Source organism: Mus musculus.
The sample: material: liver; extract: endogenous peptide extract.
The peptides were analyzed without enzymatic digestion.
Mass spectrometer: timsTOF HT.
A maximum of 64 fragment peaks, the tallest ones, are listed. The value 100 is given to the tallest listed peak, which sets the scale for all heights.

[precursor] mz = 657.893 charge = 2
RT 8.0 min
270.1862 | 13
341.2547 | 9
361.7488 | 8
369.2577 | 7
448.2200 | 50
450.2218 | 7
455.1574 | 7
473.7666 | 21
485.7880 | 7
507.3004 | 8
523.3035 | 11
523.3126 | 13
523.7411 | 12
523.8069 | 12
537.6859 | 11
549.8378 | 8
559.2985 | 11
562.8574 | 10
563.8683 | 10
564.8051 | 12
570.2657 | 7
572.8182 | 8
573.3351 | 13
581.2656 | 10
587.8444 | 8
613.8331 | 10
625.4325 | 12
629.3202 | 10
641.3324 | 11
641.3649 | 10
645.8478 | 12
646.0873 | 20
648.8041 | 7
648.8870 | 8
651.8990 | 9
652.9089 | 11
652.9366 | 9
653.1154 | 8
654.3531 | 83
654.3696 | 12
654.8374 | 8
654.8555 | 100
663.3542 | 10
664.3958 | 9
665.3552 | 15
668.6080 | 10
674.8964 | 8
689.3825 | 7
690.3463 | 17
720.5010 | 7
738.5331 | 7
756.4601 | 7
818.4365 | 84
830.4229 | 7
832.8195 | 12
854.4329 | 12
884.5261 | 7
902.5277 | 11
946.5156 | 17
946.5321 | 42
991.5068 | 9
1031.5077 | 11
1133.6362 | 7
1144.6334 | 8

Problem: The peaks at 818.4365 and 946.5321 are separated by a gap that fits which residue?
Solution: Delta = 128.0956; match: lysine (K) (residue mass 128.0950).

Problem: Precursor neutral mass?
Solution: By the relation M = (m/z − 1.00728) × 2, M is 1313.771 Da.

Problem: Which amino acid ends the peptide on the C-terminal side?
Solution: That is glycine (G).

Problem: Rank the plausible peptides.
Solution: AVVVKKIETRDG
Conf.: 99%
Also possible: none close

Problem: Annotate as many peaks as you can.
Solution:
b3: 270.1862
y4: 448.2200
y8++: 473.7666
y9++: 523.3035
y9++ iso1: 523.8069
b10++: 562.8574
b6: 625.4325
p-H2O++: 648.8870
y6: 690.3463
b7-H2O: 720.5010
b7: 738.5331
y7: 818.4365
y8: 946.5321

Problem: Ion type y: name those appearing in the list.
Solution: y4, y6, y7, y8 and y9.

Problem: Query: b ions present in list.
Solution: b3, b6, b7 and b10.